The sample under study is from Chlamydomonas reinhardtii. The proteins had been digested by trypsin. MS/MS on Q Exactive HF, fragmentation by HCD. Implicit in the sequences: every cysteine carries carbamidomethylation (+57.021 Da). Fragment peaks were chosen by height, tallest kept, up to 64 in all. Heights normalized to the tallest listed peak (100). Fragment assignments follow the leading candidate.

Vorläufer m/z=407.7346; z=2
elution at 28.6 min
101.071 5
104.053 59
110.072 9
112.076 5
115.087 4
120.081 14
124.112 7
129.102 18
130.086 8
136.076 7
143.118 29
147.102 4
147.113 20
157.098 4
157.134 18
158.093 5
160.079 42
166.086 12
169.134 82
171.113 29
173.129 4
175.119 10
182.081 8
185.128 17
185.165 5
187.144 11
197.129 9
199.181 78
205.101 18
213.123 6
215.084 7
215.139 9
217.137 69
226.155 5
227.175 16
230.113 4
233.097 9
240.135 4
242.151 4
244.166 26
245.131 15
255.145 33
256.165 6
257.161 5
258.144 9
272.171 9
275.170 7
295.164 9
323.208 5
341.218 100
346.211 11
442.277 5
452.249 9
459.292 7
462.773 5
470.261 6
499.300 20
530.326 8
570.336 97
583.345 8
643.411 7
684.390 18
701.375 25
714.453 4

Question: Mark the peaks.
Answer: 104.053: immonium M | 158.093: y(1)-NH3 | 175.119: y(1) | 217.137: a(2) | 245.131: b(2) | 255.145: y(2)-NH3 | 272.171: y(2) | 442.277: y(4) | 499.300: y(5) | 570.336: y(6) | 701.375: y(7)

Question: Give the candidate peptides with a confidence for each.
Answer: IMAGGLPR - near certain, 99%
Likely co-fragmented peptide: VALAIAQK, 2+, precursor 407.26. Ions: 147.113: y(1) | 171.113: b(2) | 275.170: y(2) | 346.211: y(3) | 459.292: y(4) | 530.326: y(5) | 643.411: y(6) | 714.453: y(7)